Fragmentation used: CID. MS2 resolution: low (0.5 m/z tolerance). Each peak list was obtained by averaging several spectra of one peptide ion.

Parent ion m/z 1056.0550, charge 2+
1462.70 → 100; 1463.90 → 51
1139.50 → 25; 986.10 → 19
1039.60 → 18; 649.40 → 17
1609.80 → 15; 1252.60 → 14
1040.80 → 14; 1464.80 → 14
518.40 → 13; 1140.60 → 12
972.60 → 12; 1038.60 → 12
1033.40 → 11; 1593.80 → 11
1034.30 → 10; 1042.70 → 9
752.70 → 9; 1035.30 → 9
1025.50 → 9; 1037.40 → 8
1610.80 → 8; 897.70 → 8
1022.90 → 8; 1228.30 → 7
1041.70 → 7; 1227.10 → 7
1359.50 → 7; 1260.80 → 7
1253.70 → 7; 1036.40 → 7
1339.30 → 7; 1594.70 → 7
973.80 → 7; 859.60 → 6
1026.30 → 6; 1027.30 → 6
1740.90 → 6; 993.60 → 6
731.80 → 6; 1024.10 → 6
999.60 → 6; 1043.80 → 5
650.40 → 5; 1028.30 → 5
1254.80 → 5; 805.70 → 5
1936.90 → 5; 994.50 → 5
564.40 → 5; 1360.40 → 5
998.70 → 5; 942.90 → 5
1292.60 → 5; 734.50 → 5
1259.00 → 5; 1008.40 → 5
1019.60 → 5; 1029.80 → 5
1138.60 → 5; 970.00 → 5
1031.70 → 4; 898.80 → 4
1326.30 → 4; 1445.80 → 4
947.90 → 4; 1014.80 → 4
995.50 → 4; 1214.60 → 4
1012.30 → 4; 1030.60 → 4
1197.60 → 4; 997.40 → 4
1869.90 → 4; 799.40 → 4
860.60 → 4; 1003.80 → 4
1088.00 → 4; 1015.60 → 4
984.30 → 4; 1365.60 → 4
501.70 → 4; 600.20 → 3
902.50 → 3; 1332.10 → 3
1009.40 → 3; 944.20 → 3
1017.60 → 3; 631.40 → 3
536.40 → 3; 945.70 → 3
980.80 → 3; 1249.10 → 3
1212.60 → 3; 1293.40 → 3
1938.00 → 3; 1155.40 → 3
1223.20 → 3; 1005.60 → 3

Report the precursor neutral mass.
2110.095 Da, which is the difference m/z − 1.00728 multiplied by 2.

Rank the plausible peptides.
{"LKEMFPIINQYTDMLVR": "confident"}

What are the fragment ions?
518.40 [y4]; 734.50 [y6]; 1025.50 [y8]; 1139.50 [y9]; 1252.60 [y10]; 1462.70 [y12]; 1609.80 [y13]; 1740.90 [y14]; 1869.90 [y15]; 999.60 [y16 2+]; 649.40 [b5]; 859.60 [b7]; 972.60 [b8]; 1214.60 [b10]; 1593.80 [b13]; 1936.90 [b16]; 1445.80 [y12-NH3]; 631.40 [b5-H2O]; 1197.60 [b10-NH3]; 650.40 [b5 M+1]; 860.60 [b7 M+1]; 1026.30 [y8 M+1]; 1140.60 [y9 M+1]; 1253.70 [y10 M+1]; 1594.70 [b13 M+1]; 1610.80 [y13 M+1]; 1938.00 [b16 M+1]

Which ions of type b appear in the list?
b5, b7, b8, b10, b13 and b16.

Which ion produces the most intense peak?
That's y12 at m/z 1462.70, in other words the last 12 residues (PIINQYTDMLVR), charge 1+.

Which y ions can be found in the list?
y4, y6, y8, y9, y10, y12, y13, y14, y15 and y16.

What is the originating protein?
Cytochrome P450 3A9 (Cyp3a9, P51538), residues 142 to 158.